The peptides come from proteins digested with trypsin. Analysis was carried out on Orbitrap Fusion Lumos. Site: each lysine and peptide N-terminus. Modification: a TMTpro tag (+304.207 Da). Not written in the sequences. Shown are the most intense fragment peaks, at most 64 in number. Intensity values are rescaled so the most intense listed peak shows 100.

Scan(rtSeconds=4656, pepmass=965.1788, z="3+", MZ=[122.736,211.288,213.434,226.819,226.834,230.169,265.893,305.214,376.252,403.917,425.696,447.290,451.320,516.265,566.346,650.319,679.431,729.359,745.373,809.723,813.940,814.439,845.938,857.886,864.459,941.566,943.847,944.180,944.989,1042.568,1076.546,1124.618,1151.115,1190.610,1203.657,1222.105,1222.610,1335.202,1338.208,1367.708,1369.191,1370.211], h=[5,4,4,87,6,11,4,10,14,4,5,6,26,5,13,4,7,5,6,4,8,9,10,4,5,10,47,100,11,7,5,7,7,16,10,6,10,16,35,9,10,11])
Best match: AAM(+15.99)ESGVATRPIADFDVYIDK
Confidence: fairly confident
Alternatives: none
Modifications: oxidation on M3
Chemical formula: C116[13C]14H207N27[15N]4O40S
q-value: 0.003
What each peak is: 305.214 tag ion, 376.252 b1, 447.290 b2, 451.320 y1, 566.346 y2, 679.431 y3, 845.938 b14²⁺, 941.566 y5, 943.847 prec-CH4SO³⁺, 944.180 prec-CH4SO³⁺+i, 1042.568 y16²⁺, 1203.657 y7, 1222.105 b20²⁺, 1222.610 b20²⁺+i